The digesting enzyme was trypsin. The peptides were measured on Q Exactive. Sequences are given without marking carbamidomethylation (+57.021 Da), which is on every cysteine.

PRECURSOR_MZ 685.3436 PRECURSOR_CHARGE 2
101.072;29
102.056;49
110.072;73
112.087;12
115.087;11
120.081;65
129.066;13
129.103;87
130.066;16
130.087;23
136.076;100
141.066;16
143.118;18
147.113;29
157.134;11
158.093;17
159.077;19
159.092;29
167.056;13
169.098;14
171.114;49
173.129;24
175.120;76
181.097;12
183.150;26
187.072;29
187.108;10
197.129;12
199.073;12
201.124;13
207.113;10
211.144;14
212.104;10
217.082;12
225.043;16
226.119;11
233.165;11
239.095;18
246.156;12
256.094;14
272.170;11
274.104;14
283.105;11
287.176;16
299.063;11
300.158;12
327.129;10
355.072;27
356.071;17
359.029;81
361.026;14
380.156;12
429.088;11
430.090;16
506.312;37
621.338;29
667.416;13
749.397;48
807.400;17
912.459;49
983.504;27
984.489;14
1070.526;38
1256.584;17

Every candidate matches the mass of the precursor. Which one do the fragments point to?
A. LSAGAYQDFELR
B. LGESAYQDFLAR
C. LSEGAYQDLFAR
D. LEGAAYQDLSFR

Option B: LGESAYQDFLAR.

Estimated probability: 0.99
Fragment ions: 136.076 -> immonium Y, 175.120 -> y1, 120.081 -> immonium F, 912.459 -> y7, 171.114 -> b2, 102.056 -> immonium E, 749.397 -> y6, 1070.526 -> y9, 506.312 -> y4, 101.072 -> immonium Q, 621.338 -> y5, 983.504 -> y8, 143.118 -> a2, 1256.584 -> y11, 158.093 -> y1-NH3, 256.094 -> internal-GES-H2O, 274.104 -> internal-GES, 246.156 -> y2, 300.158 -> b3, 112.087 -> immonium R-NH3